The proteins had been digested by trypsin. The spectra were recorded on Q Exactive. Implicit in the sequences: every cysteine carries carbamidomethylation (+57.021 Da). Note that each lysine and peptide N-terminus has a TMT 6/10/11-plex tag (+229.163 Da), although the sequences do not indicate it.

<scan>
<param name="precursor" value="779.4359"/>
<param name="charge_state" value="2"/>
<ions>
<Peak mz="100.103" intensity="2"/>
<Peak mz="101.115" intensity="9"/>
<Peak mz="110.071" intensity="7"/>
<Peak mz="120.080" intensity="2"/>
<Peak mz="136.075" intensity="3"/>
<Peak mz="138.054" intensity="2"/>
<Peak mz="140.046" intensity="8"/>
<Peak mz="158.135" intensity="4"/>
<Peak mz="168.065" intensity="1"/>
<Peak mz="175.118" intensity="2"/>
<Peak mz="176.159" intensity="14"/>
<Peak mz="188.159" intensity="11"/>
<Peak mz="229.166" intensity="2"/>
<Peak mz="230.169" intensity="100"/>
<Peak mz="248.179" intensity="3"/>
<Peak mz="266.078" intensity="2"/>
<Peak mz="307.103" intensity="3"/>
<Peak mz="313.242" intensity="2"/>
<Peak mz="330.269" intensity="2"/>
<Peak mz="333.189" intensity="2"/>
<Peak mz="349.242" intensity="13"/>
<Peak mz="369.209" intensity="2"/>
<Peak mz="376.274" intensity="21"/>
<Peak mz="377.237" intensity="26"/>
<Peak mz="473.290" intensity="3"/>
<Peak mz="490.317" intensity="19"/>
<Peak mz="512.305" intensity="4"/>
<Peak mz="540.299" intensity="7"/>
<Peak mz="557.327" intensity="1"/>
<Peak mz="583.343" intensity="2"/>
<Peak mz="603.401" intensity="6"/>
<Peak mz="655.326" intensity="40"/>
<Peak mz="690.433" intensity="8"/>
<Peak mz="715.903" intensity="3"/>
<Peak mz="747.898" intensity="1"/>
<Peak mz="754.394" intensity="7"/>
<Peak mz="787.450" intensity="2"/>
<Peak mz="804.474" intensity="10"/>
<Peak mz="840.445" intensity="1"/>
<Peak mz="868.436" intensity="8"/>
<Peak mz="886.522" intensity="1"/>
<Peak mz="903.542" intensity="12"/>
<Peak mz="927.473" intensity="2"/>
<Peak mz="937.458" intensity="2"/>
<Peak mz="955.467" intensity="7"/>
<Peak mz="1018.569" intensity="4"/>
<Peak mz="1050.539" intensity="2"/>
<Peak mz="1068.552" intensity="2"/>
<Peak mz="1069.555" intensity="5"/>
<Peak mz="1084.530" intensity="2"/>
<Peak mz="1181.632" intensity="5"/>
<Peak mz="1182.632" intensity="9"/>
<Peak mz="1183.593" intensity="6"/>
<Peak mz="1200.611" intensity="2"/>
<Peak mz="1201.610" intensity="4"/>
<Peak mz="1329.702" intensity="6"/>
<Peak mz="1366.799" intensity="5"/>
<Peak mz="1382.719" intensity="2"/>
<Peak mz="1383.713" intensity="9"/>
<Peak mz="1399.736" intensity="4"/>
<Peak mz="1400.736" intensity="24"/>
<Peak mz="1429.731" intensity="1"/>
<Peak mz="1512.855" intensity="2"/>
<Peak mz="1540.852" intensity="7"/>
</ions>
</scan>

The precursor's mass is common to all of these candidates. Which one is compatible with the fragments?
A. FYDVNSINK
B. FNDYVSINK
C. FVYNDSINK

Candidate A. Looking at matched b and y ions, we get 15 for A, 9 for B and 9 for C.

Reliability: 99%
Identified fragments: 120.08 = imm. F; 136.08 = imm. Y; 230.17 = whole tag; 349.24 = a1; 376.27 = y1; 377.24 = b1; 473.29 = y2-NH3; 490.32 = y2; 512.31 = a2; 540.30 = b2; 603.40 = y3; 655.33 = b3; 690.43 = y4; 754.39 = b4; 787.45 = y5-NH3; 804.47 = y5; 840.45 = a5; 868.44 = b5; 886.52 = y6-NH3; 903.54 = y6; 927.47 = a6; 937.46 = b6-H2O; 955.47 = b6; 1018.57 = y7; 1050.54 = b7-H2O; 1068.55 = b7; 1181.63 = y8